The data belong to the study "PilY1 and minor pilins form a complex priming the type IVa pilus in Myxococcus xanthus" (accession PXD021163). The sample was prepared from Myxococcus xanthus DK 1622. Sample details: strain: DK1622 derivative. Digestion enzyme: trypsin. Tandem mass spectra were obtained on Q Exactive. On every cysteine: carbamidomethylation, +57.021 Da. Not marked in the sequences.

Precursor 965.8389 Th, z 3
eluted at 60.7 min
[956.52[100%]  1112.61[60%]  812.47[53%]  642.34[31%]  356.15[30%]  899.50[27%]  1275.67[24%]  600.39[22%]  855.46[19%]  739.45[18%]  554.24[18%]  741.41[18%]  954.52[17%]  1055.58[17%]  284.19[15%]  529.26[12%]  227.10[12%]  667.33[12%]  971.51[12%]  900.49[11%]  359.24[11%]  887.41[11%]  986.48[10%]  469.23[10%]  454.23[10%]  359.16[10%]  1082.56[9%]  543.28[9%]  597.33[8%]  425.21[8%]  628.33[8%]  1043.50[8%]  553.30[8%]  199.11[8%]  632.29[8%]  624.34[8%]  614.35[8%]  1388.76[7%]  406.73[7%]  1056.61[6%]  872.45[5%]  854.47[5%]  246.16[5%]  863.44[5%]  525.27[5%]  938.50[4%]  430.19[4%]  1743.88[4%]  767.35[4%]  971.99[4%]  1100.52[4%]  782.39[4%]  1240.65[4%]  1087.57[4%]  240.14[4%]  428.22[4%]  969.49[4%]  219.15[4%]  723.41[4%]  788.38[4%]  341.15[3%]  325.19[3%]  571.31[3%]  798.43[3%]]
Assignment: VASAEALVGGVPTPEELYGVGSPDAAVALR
Posterior probability: 99%
Elemental formula: C128H207N33O43
Monoisotopic mass: 2894.5026 Da
Error: -2.7 ppm
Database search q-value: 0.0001
Organism: Myxococcus xanthus
Measured neutral mass: 2894.495 Da
Order not fixed by the main ion series: V1-A6, P12-T13, P14-E16, P23-D24, A25-V27, A28-R30
Peaks accounted for: int PT (199.11), int PE (227.10), b3-H2O (240.14), int PEE (356.15), int ASAE (359.16), y3 (359.24), y8 2+ (406.73), int PTPE (425.21), int PDAAV (454.23), int PEEL (469.23), int PDAAVA (525.27), b6 (529.26), int PTPEE (554.24), y6 (600.39), a7 (614.35), b7-H2O (624.34), int PEELY (632.29), b7 (642.34), int PTPEEL (667.33), b8-H2O (723.41), b8 (741.41), b9 (798.43), y8 (812.47), b10 (855.46), y17-H2O 2+ (863.44), y17 2+ (872.45), y9 (899.50), y10-H2O (938.50), b11 (954.52), y10 (956.52), y19 2+ (971.51), y11 (1055.58), y12 (1112.61), y13 (1275.67), y14 (1388.76), y17 (1743.88)